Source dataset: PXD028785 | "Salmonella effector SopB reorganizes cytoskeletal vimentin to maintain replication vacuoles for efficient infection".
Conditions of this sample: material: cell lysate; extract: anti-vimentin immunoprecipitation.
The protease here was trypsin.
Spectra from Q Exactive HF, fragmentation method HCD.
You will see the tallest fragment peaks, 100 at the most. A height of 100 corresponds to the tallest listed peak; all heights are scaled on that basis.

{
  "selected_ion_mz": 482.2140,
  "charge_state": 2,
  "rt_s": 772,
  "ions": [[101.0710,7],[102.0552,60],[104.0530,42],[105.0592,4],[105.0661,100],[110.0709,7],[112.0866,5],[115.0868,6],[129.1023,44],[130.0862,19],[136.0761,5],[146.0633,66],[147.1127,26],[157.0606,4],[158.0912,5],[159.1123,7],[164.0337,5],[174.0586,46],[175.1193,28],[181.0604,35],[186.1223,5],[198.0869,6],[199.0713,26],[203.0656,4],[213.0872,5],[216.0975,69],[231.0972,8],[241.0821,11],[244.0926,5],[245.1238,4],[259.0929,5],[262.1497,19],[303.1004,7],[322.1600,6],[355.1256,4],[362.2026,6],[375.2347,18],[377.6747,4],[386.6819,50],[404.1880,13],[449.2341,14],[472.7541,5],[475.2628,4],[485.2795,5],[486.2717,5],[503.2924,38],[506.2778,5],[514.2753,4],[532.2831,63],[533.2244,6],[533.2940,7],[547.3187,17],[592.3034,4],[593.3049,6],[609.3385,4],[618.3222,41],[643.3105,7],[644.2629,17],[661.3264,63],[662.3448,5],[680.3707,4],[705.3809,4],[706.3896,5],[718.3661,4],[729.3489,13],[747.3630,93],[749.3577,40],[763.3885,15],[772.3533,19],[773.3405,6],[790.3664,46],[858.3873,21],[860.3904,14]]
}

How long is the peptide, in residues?
It contains 8 residues.

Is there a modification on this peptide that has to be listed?
Affirmative: acetylation on the N-terminus.

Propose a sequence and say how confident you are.
(+42.01)-MEEGGRDK
Probability correct: 0.99

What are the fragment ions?
102.0552 is imm E | 104.0530 is imm M | 112.0866 is imm R-NH3 | 129.1023 is y1-H2O+ | 130.0862 is y1-NH3+ | 146.0633 is a1+ | 147.1127 is y1+ | 174.0586 is b1+ | 244.0926 is EGG internal | 303.1004 is b2+ | 322.1600 is y6-H2O++ | 386.6819 is y7-H2O++ | 475.2628 is y4+ | 514.2753 is y5-H2O+ | 532.2831 is y5+ | 643.3105 is y6-H2O+ | 661.3264 is y6+ | 772.3533 is y7-H2O+ | 773.3405 is y7-NH3+ | 790.3664 is y7+